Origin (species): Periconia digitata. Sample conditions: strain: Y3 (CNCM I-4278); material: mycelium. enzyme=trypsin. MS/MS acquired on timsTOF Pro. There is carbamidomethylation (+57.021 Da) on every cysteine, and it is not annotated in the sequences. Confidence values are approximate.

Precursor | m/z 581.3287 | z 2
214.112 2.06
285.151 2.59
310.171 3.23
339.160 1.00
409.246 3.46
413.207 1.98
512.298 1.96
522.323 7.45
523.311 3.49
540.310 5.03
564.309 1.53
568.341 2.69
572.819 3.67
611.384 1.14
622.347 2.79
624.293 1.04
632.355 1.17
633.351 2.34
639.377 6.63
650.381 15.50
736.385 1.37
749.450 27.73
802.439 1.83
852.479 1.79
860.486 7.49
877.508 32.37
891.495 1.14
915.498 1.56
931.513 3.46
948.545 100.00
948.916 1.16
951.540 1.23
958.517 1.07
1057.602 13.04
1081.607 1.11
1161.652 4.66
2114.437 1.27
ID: NVAQVQLVYK (very strong, 99%)
PTMs: none
Precursor mass error: -10.8 ppm
Matched intensity: 80%
Source protein: Uncharacterized protein (PDIGIT_LOCUS7240, A0A9W4UDH1)
Location: 332-341
Species: Periconia digitata
Precursor neutral mass: 1160.643 Da
Stretches of unproven order: N1-V2, Y9-K10
Ions assigned:
285.151: b3
310.171: y2
409.246: y3
413.207: b4
522.323: y4
572.819: precursor-NH3++
633.351: y5-NH3
650.381: y5
736.385: b7-NH3
749.450: y6
852.479: b8
860.486: y7-NH3
877.508: y7
931.513: y8-NH3
948.545: y8
1161.652: precursor